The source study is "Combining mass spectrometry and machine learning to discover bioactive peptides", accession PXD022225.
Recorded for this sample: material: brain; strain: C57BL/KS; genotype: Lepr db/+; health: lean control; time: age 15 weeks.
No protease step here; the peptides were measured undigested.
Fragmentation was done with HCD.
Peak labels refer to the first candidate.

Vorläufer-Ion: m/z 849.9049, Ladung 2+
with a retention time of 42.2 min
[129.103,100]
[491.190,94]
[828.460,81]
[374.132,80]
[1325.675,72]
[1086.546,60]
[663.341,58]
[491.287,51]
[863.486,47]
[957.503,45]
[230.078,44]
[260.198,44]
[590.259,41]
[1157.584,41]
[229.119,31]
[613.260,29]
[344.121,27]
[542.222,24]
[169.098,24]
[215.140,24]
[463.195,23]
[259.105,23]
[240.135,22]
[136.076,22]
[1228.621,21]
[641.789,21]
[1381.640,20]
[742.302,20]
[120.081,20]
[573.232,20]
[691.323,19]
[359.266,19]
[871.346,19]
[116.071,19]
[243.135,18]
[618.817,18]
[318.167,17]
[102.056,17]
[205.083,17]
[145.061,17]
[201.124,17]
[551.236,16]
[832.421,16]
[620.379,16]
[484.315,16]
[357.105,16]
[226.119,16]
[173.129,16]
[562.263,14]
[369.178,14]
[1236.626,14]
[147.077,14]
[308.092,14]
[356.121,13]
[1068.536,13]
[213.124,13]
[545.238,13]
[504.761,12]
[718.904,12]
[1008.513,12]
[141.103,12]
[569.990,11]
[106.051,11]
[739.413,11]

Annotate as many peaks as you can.
y2+ (205.083), y3+ (318.167), y8+ (828.460), y9+ (957.503), y10+ (1086.546), y11+ (1157.584), y12+ (1228.621), y13+ (1325.675), y13++ (663.341), b2+ (145.061), b3+ (259.105), b4+ (374.132), b6+ (542.222), b7+ (613.260), b8+ (742.302), b9+ (871.346), b13++ (641.789), b14+ (1381.640), b14++ (691.323), y10-H2O+ (1068.536), b4-H2O+ (356.121), b4-NH3+ (357.105), int. PA-CO (141.103), int. PA (169.098), int. LD-CO (201.124), int. LD (229.119), int. ND (230.078), int. PAA (240.135), int. PAAE (369.178), immonium E (102.056)

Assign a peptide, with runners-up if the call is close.
SGNDPAAEEPSRAVLDA - secure, 99%

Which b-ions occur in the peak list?
b2, b3, b4, b6, b7, b8, b9, b13 and b14.

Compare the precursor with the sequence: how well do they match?
m/z calculated: 849.9001. Resulting error: +5.6 ppm.

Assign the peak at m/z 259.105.
Identity of m/z 259.105: b3+ - the first 3 residues (SGN), charge 1+.

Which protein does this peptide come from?
Microtubule-associated protein 1B (Map1b, P14873), residues 2384 to 2400.